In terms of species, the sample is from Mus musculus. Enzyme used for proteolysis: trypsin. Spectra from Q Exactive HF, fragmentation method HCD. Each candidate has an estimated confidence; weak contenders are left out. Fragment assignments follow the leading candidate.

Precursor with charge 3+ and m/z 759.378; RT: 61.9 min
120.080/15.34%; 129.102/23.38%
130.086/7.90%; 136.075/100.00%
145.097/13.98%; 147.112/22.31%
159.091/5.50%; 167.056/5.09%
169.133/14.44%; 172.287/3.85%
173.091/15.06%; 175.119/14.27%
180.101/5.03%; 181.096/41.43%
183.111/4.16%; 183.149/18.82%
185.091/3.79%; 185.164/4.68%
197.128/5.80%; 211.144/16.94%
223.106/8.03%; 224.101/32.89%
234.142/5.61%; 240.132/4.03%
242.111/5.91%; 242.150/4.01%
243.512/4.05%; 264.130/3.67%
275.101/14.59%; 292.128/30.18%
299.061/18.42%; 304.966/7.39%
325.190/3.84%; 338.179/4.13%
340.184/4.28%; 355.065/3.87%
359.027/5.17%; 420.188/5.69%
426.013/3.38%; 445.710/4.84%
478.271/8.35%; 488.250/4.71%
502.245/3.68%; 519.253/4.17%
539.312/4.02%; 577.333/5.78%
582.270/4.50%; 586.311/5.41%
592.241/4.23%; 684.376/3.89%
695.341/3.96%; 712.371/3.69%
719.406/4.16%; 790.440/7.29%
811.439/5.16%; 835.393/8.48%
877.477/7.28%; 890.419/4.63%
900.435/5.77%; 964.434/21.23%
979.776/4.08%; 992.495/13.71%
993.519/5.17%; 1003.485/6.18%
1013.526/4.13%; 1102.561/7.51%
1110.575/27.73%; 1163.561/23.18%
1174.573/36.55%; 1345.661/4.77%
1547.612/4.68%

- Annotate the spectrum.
    147.112 y1
  835.393 y7
  964.434 y8
  1174.573 y10
  292.128 b2
  420.188 b3
  519.253 b4
  890.419 b7
  445.710 b7++
  1003.485 b8
  502.245 b8++
  1102.561 b9
  129.102 y1-H2O
  130.086 y1-NH3
  900.435 y8-CH4SO
  1013.526 y9-CH4SO
  1110.575 y10-CH4SO
  275.101 b2-NH3
  712.371 b12-H2O++
  264.130 a2
  338.179 SHI internal
  340.184 PLE internal
  120.080 immonium F
  136.075 immonium Y

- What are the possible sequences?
  YQQVFSHIVPLEGQEM(ox)QVK 99%

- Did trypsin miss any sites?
  It has none.

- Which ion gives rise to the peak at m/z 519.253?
  The peak at m/z 519.253 is the ion b4, which here means the first 4 residues (YQQV), charge 1+.

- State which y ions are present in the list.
  y1, y7, y8 and y10.